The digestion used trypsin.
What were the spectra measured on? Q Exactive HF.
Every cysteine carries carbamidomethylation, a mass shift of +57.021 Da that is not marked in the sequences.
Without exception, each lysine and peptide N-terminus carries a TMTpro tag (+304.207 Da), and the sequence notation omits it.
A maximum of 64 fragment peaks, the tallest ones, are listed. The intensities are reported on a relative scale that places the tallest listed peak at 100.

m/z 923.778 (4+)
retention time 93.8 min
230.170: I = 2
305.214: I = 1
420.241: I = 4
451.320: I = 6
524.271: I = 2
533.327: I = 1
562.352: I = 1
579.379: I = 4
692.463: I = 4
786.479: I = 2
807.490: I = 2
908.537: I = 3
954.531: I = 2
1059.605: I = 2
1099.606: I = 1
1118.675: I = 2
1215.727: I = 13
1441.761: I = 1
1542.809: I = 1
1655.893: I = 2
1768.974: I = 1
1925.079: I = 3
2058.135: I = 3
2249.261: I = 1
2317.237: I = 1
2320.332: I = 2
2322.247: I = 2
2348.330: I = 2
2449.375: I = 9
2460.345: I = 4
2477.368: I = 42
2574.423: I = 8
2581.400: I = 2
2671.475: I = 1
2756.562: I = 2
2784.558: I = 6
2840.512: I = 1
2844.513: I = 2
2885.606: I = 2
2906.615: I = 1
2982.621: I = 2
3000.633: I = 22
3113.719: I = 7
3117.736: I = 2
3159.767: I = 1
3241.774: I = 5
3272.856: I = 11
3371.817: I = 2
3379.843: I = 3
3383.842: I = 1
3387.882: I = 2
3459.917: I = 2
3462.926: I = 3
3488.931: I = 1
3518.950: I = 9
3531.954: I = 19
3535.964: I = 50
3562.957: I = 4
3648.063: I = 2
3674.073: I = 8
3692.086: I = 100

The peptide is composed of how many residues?
Residues: 27.

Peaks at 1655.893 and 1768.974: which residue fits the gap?
The difference is 113.081, which corresponds to leucine or isoleucine (L/I), residue mass 113.084.

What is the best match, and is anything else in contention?
- DLPRPSEVNETILRPLNVEPPLTDLQK (prob. 0.99)

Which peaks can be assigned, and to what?
305.214 cleaved tag; 420.241 b1; 451.320 y1; 524.271 PPLTD internal; 533.327 b2; 562.352 y2-NH3; 579.379 y2; 692.463 y3; 786.479 b4; 807.490 y4; 908.537 y5; 954.531 b14-NH3^2+; 1059.605 b16-NH3^2+; 1099.606 b7; 1118.675 y7; 1215.727 y8; 1441.761 b10; 1542.809 b11; 1655.893 b12; 1768.974 b13; 1925.079 b14; 2249.261 b17; 2320.332 a18; 2348.330 b18; 2449.375 a19; 2460.345 b19-NH3; 2477.368 b19; 2574.423 b20; 2671.475 b21; 2756.562 a22; 2784.558 b22; 2885.606 b23; 2906.615 y23; 2982.621 b24-H2O; 3000.633 b24; 3113.719 b25; 3159.767 y25; 3241.774 b26; 3272.856 y26; 3692.086 p

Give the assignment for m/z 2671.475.
The ion b21 accounts for m/z 2671.475: the first 21 residues (DLPRPSEVNETILRPLNVEPP), charge 1+.

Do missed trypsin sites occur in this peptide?
No, none.

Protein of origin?
Cell division cycle 5-like protein (Cdc5l, O08837), residues 544 to 570.

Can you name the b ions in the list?
b1, b2, b4, b7, b10, b11, b12, b13, b14, b17, b18, b19, b20, b21, b22, b23, b24, b25 and b26.